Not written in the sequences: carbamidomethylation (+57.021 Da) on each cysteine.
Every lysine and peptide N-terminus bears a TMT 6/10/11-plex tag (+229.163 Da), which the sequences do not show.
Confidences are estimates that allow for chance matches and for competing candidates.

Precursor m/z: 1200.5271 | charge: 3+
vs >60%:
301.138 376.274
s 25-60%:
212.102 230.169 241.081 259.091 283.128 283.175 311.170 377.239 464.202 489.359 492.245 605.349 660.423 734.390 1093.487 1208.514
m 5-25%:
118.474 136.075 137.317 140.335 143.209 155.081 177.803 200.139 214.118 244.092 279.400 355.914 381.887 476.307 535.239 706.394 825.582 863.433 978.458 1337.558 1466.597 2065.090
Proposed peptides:
1. FVEEEDDDEEEEEENLDDQDEQGNLK, probability 99%
Modified residues: only the fixed ones; Molecular formula: C142[13C]8H225N33[15N]2O67; Theoretical neutral mass: 3598.5484 Da; Error: +3.1 ppm; Cleavages seen: 13 of 25; Source protein: Transcription elongation factor SPT6 (SUPT6H, Q7KZ85); Protein positions: 30-55; Organism: Homo sapiens; Order not fixed by the main ion series: E11-Q22, G23-N24
Fragment assignments: 376.27 -> y1+, 489.36 -> y2+, 660.42 -> y4+, 377.24 -> b1+, 476.31 -> b2+, 605.35 -> b3+, 734.39 -> b4+, 863.43 -> b5+, 978.46 -> b6+, 1093.49 -> b7+, 1208.51 -> b8+, 1337.56 -> b9+, 1466.60 -> b10+, 706.39 -> a4+, 230.17 -> tag ion

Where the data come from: Organism: Homo sapiens. Proteolysis: trypsin. Measured on Q Exactive.